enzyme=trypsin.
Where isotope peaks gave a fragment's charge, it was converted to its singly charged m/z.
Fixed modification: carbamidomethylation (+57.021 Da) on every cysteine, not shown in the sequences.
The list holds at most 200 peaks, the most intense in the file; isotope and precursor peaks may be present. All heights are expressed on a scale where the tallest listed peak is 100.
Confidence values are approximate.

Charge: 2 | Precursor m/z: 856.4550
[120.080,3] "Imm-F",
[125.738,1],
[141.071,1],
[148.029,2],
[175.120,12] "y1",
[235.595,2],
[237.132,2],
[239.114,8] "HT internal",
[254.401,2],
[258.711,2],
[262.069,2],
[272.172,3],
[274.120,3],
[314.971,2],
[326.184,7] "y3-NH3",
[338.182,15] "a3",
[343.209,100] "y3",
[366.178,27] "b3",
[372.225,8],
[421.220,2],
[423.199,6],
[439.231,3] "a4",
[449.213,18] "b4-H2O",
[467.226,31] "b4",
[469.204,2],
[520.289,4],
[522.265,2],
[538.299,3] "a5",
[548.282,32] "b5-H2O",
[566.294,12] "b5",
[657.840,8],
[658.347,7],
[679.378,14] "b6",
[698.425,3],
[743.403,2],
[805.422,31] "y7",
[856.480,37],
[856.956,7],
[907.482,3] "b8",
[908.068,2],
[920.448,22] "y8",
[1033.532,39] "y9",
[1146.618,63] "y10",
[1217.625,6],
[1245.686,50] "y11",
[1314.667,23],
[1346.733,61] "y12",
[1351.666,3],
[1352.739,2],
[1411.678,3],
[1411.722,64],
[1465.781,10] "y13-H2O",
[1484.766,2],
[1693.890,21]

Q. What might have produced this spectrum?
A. (+42.01)-SVHTVLLDFSIDPAR
Match probability: 99%

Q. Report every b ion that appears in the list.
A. b3, b4, b5, b6 and b8.